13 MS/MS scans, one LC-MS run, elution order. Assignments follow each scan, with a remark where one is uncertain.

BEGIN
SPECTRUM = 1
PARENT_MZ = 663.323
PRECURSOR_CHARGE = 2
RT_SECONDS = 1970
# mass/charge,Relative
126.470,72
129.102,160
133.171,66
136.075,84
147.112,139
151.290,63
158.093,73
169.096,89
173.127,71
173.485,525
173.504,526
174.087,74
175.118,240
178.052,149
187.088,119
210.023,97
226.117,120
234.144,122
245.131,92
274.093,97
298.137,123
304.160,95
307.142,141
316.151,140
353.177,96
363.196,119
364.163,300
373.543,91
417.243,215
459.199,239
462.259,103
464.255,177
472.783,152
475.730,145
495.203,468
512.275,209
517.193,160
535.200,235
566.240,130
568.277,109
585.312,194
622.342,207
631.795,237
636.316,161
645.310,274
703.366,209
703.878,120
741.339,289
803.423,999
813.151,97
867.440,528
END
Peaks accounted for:
867.440 → y8
741.339 → b6
175.118 → y1
459.199 → b3
512.275 → y9^2
585.312 → y5
307.142 → b5^2
298.137 → b5-H2O^2
568.277 → y5-NH3
158.093 → y1-NH3
ID: [Acetyl]-MERPGQPQQGR
Confidence in the match: 0.99
Alternative assignments: none close
Share of listed intensity explained: 22%; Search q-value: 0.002; Species: Mus musculus; Measured neutral mass: 1324.631 Da

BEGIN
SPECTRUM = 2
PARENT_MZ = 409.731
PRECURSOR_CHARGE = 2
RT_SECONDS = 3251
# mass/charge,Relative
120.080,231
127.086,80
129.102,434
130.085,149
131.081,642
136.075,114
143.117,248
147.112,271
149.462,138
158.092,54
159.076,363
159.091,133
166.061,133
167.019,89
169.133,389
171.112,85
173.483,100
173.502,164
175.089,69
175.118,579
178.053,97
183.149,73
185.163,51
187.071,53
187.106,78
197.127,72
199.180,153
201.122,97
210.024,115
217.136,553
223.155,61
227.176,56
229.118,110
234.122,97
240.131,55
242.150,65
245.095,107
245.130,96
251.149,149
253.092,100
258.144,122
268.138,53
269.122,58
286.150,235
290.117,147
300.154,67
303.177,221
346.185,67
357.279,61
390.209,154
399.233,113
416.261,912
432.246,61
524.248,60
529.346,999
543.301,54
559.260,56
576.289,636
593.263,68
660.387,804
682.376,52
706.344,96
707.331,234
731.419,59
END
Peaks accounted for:
529.346 → y4
416.261 → y3
660.387 → y5
131.081 → a2
175.118 → y1
217.136 → int(MI-CO)
159.076 → b2
286.150 → y2-NH3
303.177 → y2
199.180 → int(IL-CO)
290.117 → b3
399.233 → y3-NH3
245.130 → int(MI)
242.150 → int(LQ)
731.419 → y6
227.176 → int(IL)
158.092 → y1-NH3
ID: SAMILQR
Confidence in the match: 0.98
Alternative assignments: none close
Share of listed intensity explained: 50%; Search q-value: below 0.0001; Measured neutral mass: 817.447 Da

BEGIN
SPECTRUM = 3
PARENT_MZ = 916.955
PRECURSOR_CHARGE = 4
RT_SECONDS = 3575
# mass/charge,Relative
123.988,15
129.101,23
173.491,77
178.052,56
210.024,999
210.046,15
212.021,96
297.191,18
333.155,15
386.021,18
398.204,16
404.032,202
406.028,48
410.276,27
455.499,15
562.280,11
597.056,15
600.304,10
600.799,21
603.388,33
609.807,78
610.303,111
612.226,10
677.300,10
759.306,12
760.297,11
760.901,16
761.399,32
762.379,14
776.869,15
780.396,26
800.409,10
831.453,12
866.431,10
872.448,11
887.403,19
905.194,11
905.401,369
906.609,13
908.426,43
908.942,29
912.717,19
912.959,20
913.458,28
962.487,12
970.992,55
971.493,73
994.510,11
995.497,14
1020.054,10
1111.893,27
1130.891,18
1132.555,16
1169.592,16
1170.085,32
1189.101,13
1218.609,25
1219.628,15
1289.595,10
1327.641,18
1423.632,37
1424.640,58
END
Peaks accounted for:
971.493 → y18^2 isotope
970.992 → y18^2
1170.085 → y22^2 isotope
913.458 → y17-H2O^2
129.101 → y1-H2O
1327.641 → b12
1169.592 → y22^2
333.155 → b3
962.487 → y18-NH3^2
872.448 → y7
ID: GFQPSRPTAQQEPDGKPASSPVIMASQTTHKEEK
Confidence in the match: 0.60
Alternative assignments: none close
Measured neutral mass: 3663.791 Da

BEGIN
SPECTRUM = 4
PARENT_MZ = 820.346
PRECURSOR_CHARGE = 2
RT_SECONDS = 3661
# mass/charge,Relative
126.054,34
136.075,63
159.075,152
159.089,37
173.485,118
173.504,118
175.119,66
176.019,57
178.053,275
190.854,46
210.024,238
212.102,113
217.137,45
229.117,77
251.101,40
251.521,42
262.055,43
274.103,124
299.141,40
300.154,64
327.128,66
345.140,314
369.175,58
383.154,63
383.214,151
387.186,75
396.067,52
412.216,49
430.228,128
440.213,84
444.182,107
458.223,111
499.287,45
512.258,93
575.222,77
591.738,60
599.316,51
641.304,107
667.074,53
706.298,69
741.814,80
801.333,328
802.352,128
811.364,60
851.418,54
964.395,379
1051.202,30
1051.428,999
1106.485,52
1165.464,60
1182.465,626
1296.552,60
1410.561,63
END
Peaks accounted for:
1051.428 → y8
1182.465 → y9
964.395 → y7
801.333 → y6
345.140 → b4
159.075 → b2
383.214 → y3
430.228 → a5
274.103 → int(SAD)
212.102 → b3-H2O
458.223 → b5
641.304 → y5
512.258 → y4
440.213 → b5-H2O
229.117 → int(DL)
387.186 → int(SADL)
175.119 → y1
327.128 → b4-H2O
300.154 → int(ADL)
136.075 → immonium Y
591.738 → y9^2
251.101 → int(SY)
ID: ASADLMSYC[Carbamidomethyl]EEHAR
Confidence in the match: 0.99
Alternative assignments: none close
Share of listed intensity explained: 65%; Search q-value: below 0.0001; Species: Mus musculus; Measured neutral mass: 1638.677 Da

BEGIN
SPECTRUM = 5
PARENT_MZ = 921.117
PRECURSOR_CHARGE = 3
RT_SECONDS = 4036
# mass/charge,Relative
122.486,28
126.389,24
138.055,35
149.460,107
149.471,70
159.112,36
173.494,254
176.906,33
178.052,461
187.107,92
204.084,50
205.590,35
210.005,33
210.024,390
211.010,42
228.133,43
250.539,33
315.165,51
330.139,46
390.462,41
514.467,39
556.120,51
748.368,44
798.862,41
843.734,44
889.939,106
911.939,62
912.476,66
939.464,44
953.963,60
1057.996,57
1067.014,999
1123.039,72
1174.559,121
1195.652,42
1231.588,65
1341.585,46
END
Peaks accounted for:
1067.014 → y20^2
1174.559 → y22^2
889.939 → y17^2
187.107 → b2
1231.588 → y23^2
953.963 → y18^2
1057.996 → y20-H2O^2
315.165 → int(LNS)
330.139 → int(NSQ)
159.112 → a2
ID: SVLNSQPEQTNAGEVASSQSSTDLRR
Confidence in the match: 0.60
Alternative assignments: none close
Measured neutral mass: 2760.329 Da

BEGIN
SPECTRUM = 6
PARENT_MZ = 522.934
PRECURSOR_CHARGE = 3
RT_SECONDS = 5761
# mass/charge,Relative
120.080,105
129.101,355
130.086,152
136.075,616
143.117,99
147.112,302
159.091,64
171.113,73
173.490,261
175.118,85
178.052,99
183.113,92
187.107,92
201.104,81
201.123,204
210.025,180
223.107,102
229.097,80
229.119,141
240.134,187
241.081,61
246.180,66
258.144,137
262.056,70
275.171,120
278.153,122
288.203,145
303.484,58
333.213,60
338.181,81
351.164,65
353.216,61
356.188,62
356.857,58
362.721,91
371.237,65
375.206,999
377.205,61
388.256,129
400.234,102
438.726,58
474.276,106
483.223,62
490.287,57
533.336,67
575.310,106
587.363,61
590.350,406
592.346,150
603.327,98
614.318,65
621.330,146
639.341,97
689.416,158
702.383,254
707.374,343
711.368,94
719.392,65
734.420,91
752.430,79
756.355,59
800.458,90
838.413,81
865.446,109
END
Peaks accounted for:
129.101 → y1-H2O
707.374 → y6
147.112 → y1
240.134 → b2-NH3
130.086 → y1-NH3
592.346 → y5
258.144 → y2-NH3
388.256 → y3
275.171 → y2
120.080 → b2-H2O^2
711.368 → b6-H2O
838.413 → y7
356.188 → b6-H2O^2
353.216 → b3-NH3
ID: QKITEEMDGFLQK
Confidence in the match: 0.99
Alternative assignments: none close
Share of listed intensity explained: 26%; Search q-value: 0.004; Species: Mus musculus; Measured neutral mass: 1565.780 Da
Probably mixed in: EKENLSYDLVPMK [z=3] - y2 278.153, y3 375.206, y4 474.276, y5 587.363, b5 614.318, y6 702.383, y7 865.446

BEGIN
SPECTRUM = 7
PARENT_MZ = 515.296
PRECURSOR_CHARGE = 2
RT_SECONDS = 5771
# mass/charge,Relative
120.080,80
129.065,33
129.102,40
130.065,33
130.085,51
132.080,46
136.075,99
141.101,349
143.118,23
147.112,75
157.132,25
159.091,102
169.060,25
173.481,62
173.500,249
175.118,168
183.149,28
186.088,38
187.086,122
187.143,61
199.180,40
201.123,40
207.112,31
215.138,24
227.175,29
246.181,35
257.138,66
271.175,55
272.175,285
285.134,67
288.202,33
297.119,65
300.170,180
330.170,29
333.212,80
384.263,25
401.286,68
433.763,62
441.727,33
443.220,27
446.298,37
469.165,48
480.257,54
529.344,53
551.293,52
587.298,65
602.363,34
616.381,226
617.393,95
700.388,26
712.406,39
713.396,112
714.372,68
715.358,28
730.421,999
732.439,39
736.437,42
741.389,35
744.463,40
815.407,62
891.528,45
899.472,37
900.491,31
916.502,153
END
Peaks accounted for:
730.421 → y6
272.175 → a2
616.381 → y5
300.170 → b2
175.118 → y1
916.502 → y7
713.396 → y6-NH3
159.091 → immonium W
401.286 → y3
271.175 → y2-NH3
529.344 → y4
199.180 → int(LI-CO)
712.406 → y6-H2O
899.472 → y7-NH3
288.202 → y2
227.175 → int(LI)
443.220 → int(NSQL)
384.263 → y3-NH3
ID: LWNSQLIR
Confidence in the match: 0.95
Alternative assignments: IWNSQLIR (confidence 0.05)
Share of listed intensity explained: 49%; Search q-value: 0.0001; Measured neutral mass: 1028.577 Da

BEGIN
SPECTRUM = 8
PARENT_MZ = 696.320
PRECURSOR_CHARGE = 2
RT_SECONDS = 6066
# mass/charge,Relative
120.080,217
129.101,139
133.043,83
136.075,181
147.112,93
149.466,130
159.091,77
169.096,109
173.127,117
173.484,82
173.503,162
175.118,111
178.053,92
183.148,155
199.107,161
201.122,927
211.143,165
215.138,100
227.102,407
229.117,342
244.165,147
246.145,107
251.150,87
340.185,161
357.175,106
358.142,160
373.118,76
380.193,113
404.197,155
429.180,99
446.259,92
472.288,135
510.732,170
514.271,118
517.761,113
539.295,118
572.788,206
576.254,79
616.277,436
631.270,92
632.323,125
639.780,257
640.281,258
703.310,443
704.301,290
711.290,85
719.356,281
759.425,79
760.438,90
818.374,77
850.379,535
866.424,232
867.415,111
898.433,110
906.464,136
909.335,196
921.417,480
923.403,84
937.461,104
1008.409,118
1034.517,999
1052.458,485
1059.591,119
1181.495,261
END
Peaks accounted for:
850.379 → y7
1052.458 → y9
921.417 → y8
703.310 → y6
616.277 → y5
1181.495 → y10
640.281 → y11^2 isotope
639.780 → y11^2
120.080 → immonium F
211.143 → b2
340.185 → b3
358.142 → int(PEM)
183.148 → a2
404.197 → y3
244.165 → y2
129.101 → y1-H2O
429.180 → int(PEMA)
147.112 → y1
631.270 → y11-NH3^2
133.043 → immonium C(cam)
576.254 → int(PEMAF)
373.118 → int(PDC[Carbamidomethyl])
ID: LPEMAFSPDC[Carbamidomethyl]PK
Confidence in the match: 0.99
Alternative assignments: none close
Share of listed intensity explained: 40%; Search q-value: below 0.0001; Species: Mus musculus; Measured neutral mass: 1390.625 Da
Probably mixed in: DIQPAFSADDIAK [z=2] - b2 229.117, b3 357.175, y4 446.259, y6 632.323, y7 719.356, y8 866.424, y9 937.461, y10 1034.517

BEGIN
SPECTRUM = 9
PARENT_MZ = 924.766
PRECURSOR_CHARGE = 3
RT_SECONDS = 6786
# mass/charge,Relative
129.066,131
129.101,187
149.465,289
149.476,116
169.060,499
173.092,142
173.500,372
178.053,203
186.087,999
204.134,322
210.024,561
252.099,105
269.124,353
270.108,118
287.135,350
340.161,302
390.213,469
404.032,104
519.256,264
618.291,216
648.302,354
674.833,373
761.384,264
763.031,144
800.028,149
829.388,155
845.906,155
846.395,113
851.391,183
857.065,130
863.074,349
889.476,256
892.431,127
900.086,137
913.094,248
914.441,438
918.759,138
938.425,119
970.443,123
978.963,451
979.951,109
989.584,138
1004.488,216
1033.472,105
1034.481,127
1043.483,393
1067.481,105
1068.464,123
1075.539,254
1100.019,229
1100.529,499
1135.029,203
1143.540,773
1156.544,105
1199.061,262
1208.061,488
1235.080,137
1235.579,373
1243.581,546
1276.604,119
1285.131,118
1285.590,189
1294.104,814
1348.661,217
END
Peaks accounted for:
186.087 → b2
1294.104 → y22^2
1143.540 → y19^2
1243.581 → y21^2
1100.529 → y18^2 isotope
169.060 → b2-NH3
1208.061 → y20^2
390.213 → y3
978.963 → y16^2
914.441 → y15^2
1043.483 → y17^2
674.833 → y11^2
1235.579 → y10
648.302 → y5
269.124 → b3-H2O
287.135 → b3
863.074 → y22^3
204.134 → y2
340.161 → b4-H2O
519.256 → y4
761.384 → y6
1199.061 → y20-H2O^2
889.476 → y7
1075.539 → y9
1100.019 → y18^2
1348.661 → y11
618.291 → y10^2
1135.029 → y19-NH3^2
1285.590 → y22-NH3^2
129.101 → y1-H2O
829.388 → y21^3
845.906 → y14^2
173.092 → int(TA)
918.759 → precursor-H2O^3
1235.080 → y21-NH3^2
1034.481 → y17-H2O^2
970.443 → y16-NH3^2
270.108 → b3-NH3
ID: GQTAESLEEHNLDIC[Carbamidomethyl]ADKIEEWGK
Confidence in the match: 0.99
Alternative assignments: none close
Share of listed intensity explained: 75%; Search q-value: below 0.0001; Species: Mus musculus; Measured neutral mass: 2771.276 Da

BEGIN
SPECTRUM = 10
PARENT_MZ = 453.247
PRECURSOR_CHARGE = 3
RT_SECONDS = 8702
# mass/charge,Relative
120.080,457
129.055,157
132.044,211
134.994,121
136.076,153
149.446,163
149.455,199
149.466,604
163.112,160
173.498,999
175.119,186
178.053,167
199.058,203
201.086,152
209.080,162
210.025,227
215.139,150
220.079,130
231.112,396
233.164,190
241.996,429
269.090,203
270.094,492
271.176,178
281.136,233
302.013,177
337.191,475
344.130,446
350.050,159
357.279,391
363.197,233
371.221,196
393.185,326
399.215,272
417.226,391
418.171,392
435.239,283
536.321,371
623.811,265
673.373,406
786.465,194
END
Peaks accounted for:
337.191 → y5^2
120.080 → immonium F
673.373 → y5
231.112 → a2
536.321 → y4
786.465 → y6
175.119 → y1
271.176 → y2-NH3
ID: [Gln->pyro-Glu]-QFAEILHFTLR
Confidence in the match: 0.90
Alternative assignments: none close
Share of listed intensity explained: 23%; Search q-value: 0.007; Species: Mus musculus; Measured neutral mass: 1356.719 Da

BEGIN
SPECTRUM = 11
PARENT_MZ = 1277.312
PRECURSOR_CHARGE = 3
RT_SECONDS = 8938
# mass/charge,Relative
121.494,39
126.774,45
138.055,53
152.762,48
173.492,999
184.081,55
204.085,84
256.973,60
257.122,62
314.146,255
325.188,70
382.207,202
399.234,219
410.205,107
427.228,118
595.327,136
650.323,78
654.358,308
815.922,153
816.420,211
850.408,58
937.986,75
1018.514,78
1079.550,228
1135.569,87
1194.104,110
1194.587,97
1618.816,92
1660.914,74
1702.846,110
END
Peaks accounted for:
654.358 → y6
314.146 → b4
399.234 → a5
816.420 → y16^2 isotope
815.922 → y16^2
595.327 → b7
427.228 → b5
410.205 → b5-NH3
937.986 → y18^2
257.122 → b3
ID: AGQGIPAPPEASPTAVPEPSTPFPPVLASGMSHPPPTSR
Confidence in the match: 0.60
Alternative assignments: none close
Measured neutral mass: 3828.914 Da

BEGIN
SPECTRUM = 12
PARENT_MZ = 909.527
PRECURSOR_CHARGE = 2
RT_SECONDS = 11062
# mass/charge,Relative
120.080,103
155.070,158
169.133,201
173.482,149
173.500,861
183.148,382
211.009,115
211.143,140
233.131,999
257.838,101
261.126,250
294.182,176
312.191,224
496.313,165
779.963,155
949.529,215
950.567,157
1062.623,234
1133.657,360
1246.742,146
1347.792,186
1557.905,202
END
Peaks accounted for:
233.131 → a2
183.148 → int(IP-CO)
1133.657 → y10
261.126 → b2
1062.623 → y9
312.191 → int(PIT)
949.529 → y8
1557.905 → y14
1347.792 → y12
294.182 → b3-CH4SO
496.313 → int(PITLA)
1246.742 → y11
211.143 → int(IP)
120.080 → immonium F
ID: M[Oxidation]IPITLALDNTLFLVK
Confidence in the match: 0.90
Alternative assignments: none close
Share of listed intensity explained: 67%; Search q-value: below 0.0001; Species: Mus musculus; Measured neutral mass: 1817.039 Da

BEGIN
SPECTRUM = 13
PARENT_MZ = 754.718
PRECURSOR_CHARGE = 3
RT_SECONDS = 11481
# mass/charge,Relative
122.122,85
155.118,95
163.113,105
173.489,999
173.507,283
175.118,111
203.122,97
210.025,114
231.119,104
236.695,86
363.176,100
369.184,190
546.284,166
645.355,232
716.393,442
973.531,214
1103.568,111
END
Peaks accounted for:
716.393 → y6
645.355 → y5
973.531 → y9
546.284 → y4
175.118 → y1
231.119 → b2
203.122 → a2
ID: VMEMLETLVNEGSLAVEELR
Confidence in the match: 0.90
Alternative assignments: none close
Share of listed intensity explained: 39%; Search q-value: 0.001; Species: Mus musculus; Measured neutral mass: 2261.132 Da

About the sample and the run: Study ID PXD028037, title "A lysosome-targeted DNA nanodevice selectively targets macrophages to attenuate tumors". The sample derives from Mus musculus. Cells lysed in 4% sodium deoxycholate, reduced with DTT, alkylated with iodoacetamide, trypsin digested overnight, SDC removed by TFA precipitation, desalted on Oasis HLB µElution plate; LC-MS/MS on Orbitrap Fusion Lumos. Protein digestion was performed with trypsin. Instrument: Orbitrap Fusion Lumos (fragmentation by HCD).